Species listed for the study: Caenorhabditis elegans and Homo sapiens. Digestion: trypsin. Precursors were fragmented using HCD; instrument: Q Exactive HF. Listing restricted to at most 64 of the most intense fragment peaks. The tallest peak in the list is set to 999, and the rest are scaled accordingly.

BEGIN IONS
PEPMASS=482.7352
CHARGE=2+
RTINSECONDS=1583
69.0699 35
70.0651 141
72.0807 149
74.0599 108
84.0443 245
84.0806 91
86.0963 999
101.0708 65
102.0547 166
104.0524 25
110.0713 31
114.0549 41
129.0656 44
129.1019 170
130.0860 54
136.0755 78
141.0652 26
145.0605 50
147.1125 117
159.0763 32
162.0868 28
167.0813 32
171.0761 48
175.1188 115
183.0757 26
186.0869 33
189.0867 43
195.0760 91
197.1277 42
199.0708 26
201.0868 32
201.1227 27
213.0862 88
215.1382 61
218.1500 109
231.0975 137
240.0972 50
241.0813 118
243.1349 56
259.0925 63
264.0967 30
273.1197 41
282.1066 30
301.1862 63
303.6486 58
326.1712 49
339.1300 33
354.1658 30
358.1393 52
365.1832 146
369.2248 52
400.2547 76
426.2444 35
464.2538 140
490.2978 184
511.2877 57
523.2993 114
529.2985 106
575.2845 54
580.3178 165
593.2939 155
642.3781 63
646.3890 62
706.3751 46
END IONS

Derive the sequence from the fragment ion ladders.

For the precursor at m/z 482.7352 in charge state 2+, the neutral mass is 963.456 Da.

In the y series, reading runs from the C-terminus and begins at water plus a proton (19.018):
y1 147.1125: +128.0947 = K
y2 218.1500: +71.0375 = A
y3 365.1832: +147.0332 = M(+15.99)
y4 464.2538: +99.0706 = V
y5 593.2939: +129.0401 = E
y6 706.3751: +113.0812 = L/I
Remaining mass between the last y ion and MH+: 258.09 = perhaps E + E

These steps get as far as [258.09 Da]LEVM[+15.9949]AK, leaving the gaps open. Read L as L or I.

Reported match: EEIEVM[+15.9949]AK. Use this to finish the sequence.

EE weighs 258.085, for the gap of 258.09.
Peptide mass: 963.458 Da (calculated).

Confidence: near certain, 99%
Annotated peaks: {"y1": 147.1125, "y2": 218.1500, "y3": 365.1832, "y4": 464.2538, "y5": 593.2939, "y6": 706.3751, "b2": 259.0925, "y1-H2O": 129.1019, "y1-NH3": 130.0860, "y2-NH3": 201.1227, "y3-CH4SO": 301.1862, "y4-CH4SO": 400.2547, "y5-CH4SO": 529.2985, "y5-H2O": 575.2845, "y6-CH4SO": 642.3781, "b2-H2O": 241.0813, "b3-H2O": 354.1658, "a1": 102.0547, "a2": 231.0975, "internal EI-CO": 215.1382, "internal EI": 243.1349, "V immonium": 72.0807, "E-H2O immonium": 84.0443, "K-NH3 immonium": 84.0806, "L/I immonium": 86.0963, "M immonium": 104.0524}